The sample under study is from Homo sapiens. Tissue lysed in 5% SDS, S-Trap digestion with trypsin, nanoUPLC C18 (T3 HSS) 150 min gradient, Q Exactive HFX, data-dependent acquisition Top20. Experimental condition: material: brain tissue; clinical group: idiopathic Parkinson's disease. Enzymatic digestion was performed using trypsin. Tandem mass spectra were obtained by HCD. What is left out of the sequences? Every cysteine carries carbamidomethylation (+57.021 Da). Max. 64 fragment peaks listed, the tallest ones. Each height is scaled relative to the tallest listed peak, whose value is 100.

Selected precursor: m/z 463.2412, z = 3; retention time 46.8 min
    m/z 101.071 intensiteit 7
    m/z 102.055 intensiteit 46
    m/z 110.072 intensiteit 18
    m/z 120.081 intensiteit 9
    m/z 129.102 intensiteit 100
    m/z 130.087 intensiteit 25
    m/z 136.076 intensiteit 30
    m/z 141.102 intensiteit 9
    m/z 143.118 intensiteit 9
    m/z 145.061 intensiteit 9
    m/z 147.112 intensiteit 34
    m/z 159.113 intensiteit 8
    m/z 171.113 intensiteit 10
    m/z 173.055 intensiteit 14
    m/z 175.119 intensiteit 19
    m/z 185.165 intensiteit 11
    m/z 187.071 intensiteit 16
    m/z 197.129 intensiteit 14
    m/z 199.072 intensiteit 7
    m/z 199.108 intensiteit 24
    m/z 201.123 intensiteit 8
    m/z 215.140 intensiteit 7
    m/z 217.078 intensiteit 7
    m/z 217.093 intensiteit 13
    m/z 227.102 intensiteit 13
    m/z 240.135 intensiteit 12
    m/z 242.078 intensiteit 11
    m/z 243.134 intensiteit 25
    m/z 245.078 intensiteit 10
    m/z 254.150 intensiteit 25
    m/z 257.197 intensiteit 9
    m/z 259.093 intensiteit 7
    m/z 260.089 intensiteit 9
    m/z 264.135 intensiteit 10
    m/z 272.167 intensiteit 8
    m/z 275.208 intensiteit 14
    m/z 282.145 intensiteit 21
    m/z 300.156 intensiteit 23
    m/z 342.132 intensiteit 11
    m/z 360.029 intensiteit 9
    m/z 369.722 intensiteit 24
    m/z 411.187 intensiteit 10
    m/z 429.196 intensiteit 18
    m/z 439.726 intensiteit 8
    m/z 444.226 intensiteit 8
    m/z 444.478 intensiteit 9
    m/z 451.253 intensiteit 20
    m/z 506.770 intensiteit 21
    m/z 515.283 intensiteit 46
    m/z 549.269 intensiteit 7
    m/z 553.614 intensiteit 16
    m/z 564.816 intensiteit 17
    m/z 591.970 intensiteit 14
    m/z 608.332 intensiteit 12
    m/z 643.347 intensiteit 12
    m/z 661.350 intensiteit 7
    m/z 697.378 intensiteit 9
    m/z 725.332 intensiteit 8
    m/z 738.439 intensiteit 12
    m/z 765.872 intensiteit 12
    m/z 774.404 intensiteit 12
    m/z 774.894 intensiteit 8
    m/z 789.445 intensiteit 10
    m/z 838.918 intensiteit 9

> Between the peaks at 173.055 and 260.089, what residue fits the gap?
With a residue mass of 87.032, serine (S) matches the gap of 87.034.

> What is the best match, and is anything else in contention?
DGSVQYPVNRPR (secure)

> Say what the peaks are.
m/z 101.071: Q immonium
m/z 136.076: Y immonium
m/z 145.061: a2
m/z 173.055: b2
m/z 175.119: y1
m/z 242.078: b3-18
m/z 260.089: b3
m/z 369.722: y6^2
m/z 451.253: y7^2
m/z 506.770: y8-17^2
m/z 515.283: y8^2
m/z 564.816: y9^2
m/z 608.332: y10^2
m/z 738.439: y6

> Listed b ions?
b2 and b3.